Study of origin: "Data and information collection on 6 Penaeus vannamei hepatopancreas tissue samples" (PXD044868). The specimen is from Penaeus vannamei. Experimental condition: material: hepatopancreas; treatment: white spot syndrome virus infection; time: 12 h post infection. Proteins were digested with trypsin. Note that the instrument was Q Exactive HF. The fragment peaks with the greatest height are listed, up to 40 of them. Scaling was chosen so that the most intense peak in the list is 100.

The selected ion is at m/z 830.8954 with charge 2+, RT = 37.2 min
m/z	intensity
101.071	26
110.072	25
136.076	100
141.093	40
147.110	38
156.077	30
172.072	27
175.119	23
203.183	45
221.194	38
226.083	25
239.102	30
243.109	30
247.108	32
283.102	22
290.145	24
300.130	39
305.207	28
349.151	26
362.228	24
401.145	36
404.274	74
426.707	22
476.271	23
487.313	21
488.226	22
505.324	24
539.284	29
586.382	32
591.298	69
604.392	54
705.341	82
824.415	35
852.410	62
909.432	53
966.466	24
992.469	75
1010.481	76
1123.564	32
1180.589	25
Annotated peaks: 239.102 y2, 362.228 b1, 476.271 b2, 591.298 b3, 705.341 b4, 852.410 b5, 909.432 b6, 1010.481 b7, 1123.564 b8, 1180.589 b9, 349.151 y3-H2O, 992.469 b7-H2O, 824.415 a5, 172.072 internal GN, 243.109 internal NQ, 300.130 internal GNQ, 101.071 immonium Q, 136.076 immonium Y
Proposed sequence: [iTRAQ8plex]-GNDNFGTLGNQYG (prob. 99%)
Modifications: an iTRAQ 8-plex tag on the N-terminus | Calculated monoisotopic mass: 1659.7796 Da | Error: -2.0 ppm | Bond coverage: 10 of 12 | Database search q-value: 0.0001 | Measured neutral mass: 1659.776 Da | Cleavage: one end was not made by the enzyme